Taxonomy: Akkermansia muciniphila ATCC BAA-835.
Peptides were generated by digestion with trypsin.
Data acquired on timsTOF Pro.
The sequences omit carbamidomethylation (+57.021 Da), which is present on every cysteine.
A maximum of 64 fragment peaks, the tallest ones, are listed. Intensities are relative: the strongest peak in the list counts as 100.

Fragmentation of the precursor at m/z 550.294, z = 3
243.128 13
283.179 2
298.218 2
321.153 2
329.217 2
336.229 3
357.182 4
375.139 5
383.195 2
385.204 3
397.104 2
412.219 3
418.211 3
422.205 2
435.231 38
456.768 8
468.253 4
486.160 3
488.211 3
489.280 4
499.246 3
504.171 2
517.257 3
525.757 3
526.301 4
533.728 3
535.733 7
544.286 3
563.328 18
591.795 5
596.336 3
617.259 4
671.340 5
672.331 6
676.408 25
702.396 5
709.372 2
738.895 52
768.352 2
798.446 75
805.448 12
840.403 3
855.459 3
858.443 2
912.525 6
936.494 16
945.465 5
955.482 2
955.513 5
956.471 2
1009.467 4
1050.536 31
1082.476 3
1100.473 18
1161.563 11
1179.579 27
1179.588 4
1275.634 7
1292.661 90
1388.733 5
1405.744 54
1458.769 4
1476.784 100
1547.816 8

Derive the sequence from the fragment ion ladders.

The precursor ion (m/z 550.294, charge 3+) has a neutral mass of 1647.860 Da.

y ladder from the C-terminus, baseline water + proton = 19.018:
y ion 435.231: +416.213 = a gap, not read here
y ion 563.328: +128.097 = K
y ion 676.408: +113.080 = L/I
y ion 805.448: +129.040 = E
y ion 936.494: +131.046 = M
y ion 1050.536: +114.042 = N
y ion 1179.579: +129.043 = E
y ion 1292.661: +113.082 = L/I
y ion 1405.744: +113.083 = L/I
y ion 1476.784: +71.040 = A
y ion 1547.816: +71.032 = A
Remaining mass between the last y ion and MH+: 101.05 = T

Combined: TAALLENMELK[416.213 Da]. These steps give only the mass of each gap. Mass does not tell L from I, so L stands for either.

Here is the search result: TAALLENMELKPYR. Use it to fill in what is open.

416.213 Da is PYR, whose residues add up to 416.217.
Calculated mass 1647.865 Da; observed 1647.860 Da.

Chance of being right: 0.99
Interpreted peaks:
435.231  y3+
563.328  y4+
676.408  y5+
805.448  y6+
936.494  y7+
1050.536  y8+
1179.579  y9+
1292.661  y10+
1405.744  y11+
1476.784  y12+
738.895  y12++
1547.816  y13+
321.153  y2-NH3+
418.211  y3-NH3+
517.257  y8-NH3++
1161.563  y9-H2O+
1275.634  y10-NH3+
1458.769  y12-H2O+
544.286  parent-H2O+++
504.171  ENME internal